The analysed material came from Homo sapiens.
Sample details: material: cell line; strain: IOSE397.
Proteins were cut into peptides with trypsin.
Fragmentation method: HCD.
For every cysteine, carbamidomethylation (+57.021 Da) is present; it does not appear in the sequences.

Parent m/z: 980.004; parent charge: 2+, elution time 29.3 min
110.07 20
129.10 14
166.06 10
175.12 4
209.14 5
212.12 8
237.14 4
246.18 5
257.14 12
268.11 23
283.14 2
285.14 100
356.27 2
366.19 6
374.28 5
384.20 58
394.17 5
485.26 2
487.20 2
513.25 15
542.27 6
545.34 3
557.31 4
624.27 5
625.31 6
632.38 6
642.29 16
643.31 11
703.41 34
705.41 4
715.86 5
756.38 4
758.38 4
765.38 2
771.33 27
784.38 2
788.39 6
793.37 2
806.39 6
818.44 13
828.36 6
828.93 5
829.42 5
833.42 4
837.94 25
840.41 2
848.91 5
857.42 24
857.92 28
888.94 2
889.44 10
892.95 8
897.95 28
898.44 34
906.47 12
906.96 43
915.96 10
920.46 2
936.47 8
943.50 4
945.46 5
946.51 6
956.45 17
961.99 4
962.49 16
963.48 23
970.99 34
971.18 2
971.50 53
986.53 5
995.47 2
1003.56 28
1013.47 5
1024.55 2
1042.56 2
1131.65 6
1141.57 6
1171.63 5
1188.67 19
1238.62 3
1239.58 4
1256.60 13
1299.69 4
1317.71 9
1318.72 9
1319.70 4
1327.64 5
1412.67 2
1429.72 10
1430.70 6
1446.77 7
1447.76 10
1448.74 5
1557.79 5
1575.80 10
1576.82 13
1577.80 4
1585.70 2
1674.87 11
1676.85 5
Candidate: FHVEEEGKGKDASGNKVK
Confidence: confident
Mods: none
Calculated mass: 1957.9858 Da
Protein: Phosphoglycerate kinase 1 (PGK1, P00558)
Protein positions: 124-141
Neutral mass: 1957.993 Da
Assignments: b2 at 285.14; b3 at 384.20; p-NH3 2+ at 971.50; b17 2+ at 906.96; y7 at 703.41; p-H2O 2+ at 970.99; b17-NH3 2+ at 898.44; b17-H2O 2+ at 897.95; b16 2+ 13C at 857.92; y10 at 1003.56; b6 at 771.33; y16 2+ at 837.94; b16 2+ at 857.42; imm. H at 110.07; y12 at 1188.67; b8 at 956.45; b5 at 642.29; b4 at 513.25; y1-H2O at 129.10; y8 at 818.44; b11 at 1256.60; a2 at 257.14; y17 2+ at 906.47; y16 at 1674.87; y15 at 1575.80; y14-NH3 at 1429.72; y13 13C at 1318.72; y13 at 1317.71; y14 at 1446.77; b7 at 828.36; b10 at 1141.57; y11 at 1131.65; b3-H2O at 366.19; y6 at 632.38; y3 at 374.28; y16-H2O 2+ at 828.93; y10-NH3 at 986.53; b16-NH3 2+ at 848.91; internal-HV-CO at 209.14; y15-H2O at 1557.79; y16-NH3 2+ at 829.42; y2 at 246.18; b5-H2O at 624.27; b9 at 1013.47; b12 at 1327.64; internal-HV at 237.14; b11-NH3 at 1239.58; y13-H2O at 1299.69; y5 at 545.34; b15 2+ at 793.37; a4 at 485.26; internal-VEEE at 487.20; b9-H2O at 995.47; y3-H2O at 356.27